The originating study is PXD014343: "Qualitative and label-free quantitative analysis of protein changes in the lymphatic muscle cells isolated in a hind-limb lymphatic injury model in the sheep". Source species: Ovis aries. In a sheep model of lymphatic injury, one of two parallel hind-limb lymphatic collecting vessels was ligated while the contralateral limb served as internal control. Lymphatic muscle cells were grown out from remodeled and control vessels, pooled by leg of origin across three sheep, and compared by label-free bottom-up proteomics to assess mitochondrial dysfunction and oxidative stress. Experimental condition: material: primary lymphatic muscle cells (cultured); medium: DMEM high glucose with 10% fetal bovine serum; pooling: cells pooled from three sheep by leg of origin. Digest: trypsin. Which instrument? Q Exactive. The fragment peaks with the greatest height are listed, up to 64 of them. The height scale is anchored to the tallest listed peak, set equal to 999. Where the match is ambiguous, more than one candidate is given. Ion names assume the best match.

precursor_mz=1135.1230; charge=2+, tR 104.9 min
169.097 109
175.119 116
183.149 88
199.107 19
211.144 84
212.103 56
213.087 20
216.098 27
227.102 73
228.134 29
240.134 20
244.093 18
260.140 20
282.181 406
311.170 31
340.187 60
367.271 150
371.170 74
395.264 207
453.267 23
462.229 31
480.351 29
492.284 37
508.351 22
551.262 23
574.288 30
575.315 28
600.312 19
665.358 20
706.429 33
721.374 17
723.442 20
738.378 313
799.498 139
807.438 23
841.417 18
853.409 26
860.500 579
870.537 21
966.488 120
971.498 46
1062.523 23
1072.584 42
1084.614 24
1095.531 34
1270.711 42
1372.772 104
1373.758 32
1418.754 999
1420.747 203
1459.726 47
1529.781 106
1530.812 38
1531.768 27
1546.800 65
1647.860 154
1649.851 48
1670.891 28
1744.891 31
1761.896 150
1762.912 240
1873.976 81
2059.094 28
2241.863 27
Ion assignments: 175.119 y1, 462.229 y4, 575.315 y5, 738.378 y6, 853.409 y7, 966.488 y8, 1095.531 y9, 1418.754 y12, 1546.800 y13, 1647.860 y14, 1761.896 y15, 2059.094 y18, 211.144 b2, 282.181 b3, 395.264 b4, 508.351 b5, 723.442 b7, 1529.781 y13-17, 1744.891 y15-17, 183.149 a2, 367.271 a4, 480.351 a5, 169.097 int(PA), 216.098 int(NT), 228.134 int(LN), 453.267 int(PLLE), 1762.912 y15+i
Leading candidate: IPALLNTQPLLELDYIATDR (99%)
Formula: C103H169N25O32; Monoisotopic mass: 2268.2365 Da; Precursor error: -2.2 ppm; Backbone bonds with an ion: 14 of 19; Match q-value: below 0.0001; Observed mass: 2268.231 Da; Residues whose order the peaks leave open: I1-P2, P9-L11, A17-D19